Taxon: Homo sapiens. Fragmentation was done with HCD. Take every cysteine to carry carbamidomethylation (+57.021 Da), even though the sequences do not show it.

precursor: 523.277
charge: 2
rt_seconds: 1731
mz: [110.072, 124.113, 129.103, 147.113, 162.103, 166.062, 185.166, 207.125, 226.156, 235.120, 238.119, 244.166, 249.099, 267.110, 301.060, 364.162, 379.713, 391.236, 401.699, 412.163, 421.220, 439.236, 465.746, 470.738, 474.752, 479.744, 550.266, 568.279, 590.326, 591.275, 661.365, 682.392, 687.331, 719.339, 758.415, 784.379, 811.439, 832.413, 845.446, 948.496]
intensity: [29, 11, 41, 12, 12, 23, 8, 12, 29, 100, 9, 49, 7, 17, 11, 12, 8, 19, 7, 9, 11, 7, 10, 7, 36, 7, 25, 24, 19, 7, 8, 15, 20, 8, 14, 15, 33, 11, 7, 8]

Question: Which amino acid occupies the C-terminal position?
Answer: Lysine, written K.

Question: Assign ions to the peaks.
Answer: 110.072 -> imm(H), 129.103 -> y1-H2O, 147.113 -> y1, 207.125 -> a2, 226.156 -> y2-H2O, 235.120 -> b2, 244.166 -> y2, 249.099 -> internal-HE-H2O, 267.110 -> internal-HE, 364.162 -> b3, 391.236 -> y3, 401.699 -> b6^2+, 439.236 -> internal-YKF, 465.746 -> y7-H2O^2+, 474.752 -> y7^2+, 568.279 -> internal-EYKF, 682.392 -> y5, 784.379 -> b6-H2O, 811.439 -> y6, 948.496 -> y7

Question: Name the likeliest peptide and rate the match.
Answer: PHEYKFPK (confidence 0.99)

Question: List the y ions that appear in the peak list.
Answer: y1, y2, y3, y5, y6 and y7.